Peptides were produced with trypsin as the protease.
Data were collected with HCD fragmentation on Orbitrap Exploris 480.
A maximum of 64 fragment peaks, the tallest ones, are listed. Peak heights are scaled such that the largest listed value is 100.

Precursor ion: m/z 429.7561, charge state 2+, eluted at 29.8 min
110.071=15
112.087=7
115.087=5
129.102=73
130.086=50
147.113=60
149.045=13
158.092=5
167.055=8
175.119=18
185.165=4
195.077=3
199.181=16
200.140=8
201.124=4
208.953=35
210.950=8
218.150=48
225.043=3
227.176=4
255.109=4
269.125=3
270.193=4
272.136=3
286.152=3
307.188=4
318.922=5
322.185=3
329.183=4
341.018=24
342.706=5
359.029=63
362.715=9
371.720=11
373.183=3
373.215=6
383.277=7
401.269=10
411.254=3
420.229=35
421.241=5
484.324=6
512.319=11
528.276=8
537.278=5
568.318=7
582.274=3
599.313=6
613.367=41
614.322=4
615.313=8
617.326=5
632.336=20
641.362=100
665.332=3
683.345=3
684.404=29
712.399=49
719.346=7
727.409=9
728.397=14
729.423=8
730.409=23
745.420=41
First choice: ILREEAK (prob. 0.75) / LLREEAK (prob. 0.20)
These differ only by I and L, which have the same mass.
Fragment ions under the best match: 147.113 [y1] | 218.150 [y2] | 632.336 [y5] | 745.420 [y6] | 373.215 [y6^2+] | 227.176 [b2] | 383.277 [b3] | 512.319 [b4] | 641.362 [b5] | 712.399 [b6] | 129.102 [y1-H2O] | 130.086 [y1-NH3] | 200.140 [y2-H2O] | 201.124 [y2-NH3] | 329.183 [y3-H2O] | 614.322 [y5-H2O] | 615.313 [y5-NH3] | 727.409 [y6-H2O] | 728.397 [y6-NH3] | 199.181 [a2] | 484.324 [a4] | 613.367 [a5] | 684.404 [a6] | 421.241 [precursor-NH3^2+] | 270.193 [LR internal] | 286.152 [RE internal] | 528.276 [LREE internal] | 112.087 [R-NH3 immonium]